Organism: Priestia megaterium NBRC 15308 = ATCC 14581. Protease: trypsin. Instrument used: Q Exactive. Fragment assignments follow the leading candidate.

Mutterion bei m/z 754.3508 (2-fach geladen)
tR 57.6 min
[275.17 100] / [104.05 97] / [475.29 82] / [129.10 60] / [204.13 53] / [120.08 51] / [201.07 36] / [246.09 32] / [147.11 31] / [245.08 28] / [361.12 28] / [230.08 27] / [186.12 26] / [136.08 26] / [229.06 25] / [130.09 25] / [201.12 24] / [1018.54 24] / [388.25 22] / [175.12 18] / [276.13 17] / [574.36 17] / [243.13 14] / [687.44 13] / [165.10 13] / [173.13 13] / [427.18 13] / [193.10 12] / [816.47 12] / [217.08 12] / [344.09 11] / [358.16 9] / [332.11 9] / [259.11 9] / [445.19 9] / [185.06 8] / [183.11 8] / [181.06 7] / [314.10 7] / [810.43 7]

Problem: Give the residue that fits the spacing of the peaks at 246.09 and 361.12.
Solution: The peaks are 115.03 apart, matching aspartate (D) with residue mass 115.03.

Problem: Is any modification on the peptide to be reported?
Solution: No, none to report.

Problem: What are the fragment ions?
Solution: 104.05 immonium M, 129.10 y1-H2O, 130.09 y1-NH3, 147.11 y1, 173.13 internal SI-CO, 183.11 internal SI-H2O, 186.12 y2-H2O, 201.12 internal SI, 204.13 y2, 217.08 internal ES, 229.06 b2-NH3, 230.08 internal ND, 243.13 internal EL, 245.08 internal DE, 246.09 b2, 275.17 y3, 332.11 internal DES, 344.09 b3-NH3, 358.16 internal DEL, 361.12 b3, 388.25 y4, 445.19 internal SDEL, 475.29 y5, 574.36 y6, 687.44 y7, 816.47 y8, 1018.54 y10

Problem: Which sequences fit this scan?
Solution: MNDESDELVSIAGK (99%)

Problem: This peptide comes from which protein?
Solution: Diaminopimelate decarboxylase (lysA_2, A0AAX6BPY9), residues 346 to 359 (other genes whose proteins hold it: 1).

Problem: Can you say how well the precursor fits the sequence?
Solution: -0.1 ppm, based on a calculated m/z of 754.3509.

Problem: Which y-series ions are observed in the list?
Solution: y1, y2, y3, y4, y5, y6, y7, y8 and y10.

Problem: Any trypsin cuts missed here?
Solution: No.